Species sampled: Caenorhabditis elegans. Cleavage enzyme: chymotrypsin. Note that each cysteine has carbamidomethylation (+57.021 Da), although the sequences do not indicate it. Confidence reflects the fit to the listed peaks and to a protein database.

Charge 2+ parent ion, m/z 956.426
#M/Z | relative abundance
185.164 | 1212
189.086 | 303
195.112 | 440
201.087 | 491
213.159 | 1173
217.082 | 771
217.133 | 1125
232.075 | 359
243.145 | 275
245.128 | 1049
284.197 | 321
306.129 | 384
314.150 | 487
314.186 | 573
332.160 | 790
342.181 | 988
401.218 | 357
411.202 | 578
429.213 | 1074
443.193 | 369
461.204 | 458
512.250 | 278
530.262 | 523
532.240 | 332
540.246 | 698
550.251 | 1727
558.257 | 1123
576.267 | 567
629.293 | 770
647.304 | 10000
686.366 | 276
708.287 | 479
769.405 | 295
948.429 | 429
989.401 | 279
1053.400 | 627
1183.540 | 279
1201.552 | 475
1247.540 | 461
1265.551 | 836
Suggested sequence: IVACNKM[Oxidation]DSTEPPFSEA
Certainty: 90%
Lower-ranked matches: none in contention
PTMs: oxidation on M7
Explained intensity: 84%
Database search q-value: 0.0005
Source protein: Elongation factor 1-alpha (eef-1A.1, P53013)
Protein positions: 149-165
Organism: Caenorhabditis elegans
Peak identities:
185.16 a2
189.09 ST internal
195.11 PP internal
201.09 y2-18
213.16 b2
217.08 SE internal
217.13 PF-28 internal
232.08 AC internal
243.15 NK internal
245.13 PF internal
284.20 b3
306.13 y3
314.15 PFS-18 internal
332.16 PFS internal
342.18 PPF internal
429.21 PPFS internal
461.20 PFSE internal
532.24 y5-18
550.25 y5
558.26 PPFSE internal
629.29 y6-18
647.30 y6
686.37 b6
769.41 b7-64
948.43 b8
1201.55 b11-64
1247.54 b11-18
1265.55 b11